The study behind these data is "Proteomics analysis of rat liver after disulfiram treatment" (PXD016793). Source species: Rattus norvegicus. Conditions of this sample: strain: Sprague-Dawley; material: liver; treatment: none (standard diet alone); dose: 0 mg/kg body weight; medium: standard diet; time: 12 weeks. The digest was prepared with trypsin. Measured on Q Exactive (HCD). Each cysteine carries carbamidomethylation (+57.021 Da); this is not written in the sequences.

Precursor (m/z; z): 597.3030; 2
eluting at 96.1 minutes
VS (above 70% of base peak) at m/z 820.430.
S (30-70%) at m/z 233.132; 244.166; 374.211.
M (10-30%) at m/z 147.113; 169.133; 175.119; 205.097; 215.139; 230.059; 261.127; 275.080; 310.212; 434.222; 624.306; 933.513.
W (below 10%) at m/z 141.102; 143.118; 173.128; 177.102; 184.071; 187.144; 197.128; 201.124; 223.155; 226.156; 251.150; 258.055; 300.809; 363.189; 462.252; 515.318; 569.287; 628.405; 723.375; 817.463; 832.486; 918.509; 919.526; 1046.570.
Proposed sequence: CNSGFLASLPK
Assignment confidence: confident, 99%
Close rivals: n/a
Formula: C52H84N14O16S
Precursor error: +0.3 ppm
Intensity explained: 21%
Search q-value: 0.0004
Precursor neutral mass: 1192.591 Da
Residues the ladder does not order: C1-N2, G4-F5, A7-L9
Ion assignments: {"147.113": "y1+", "226.156": "y2-H2O+", "244.166": "y2+", "258.055": "b2-NH3+", "275.080": "b2+", "515.318": "y5+", "628.405": "y6+", "832.486": "y8+", "919.526": "y9+"}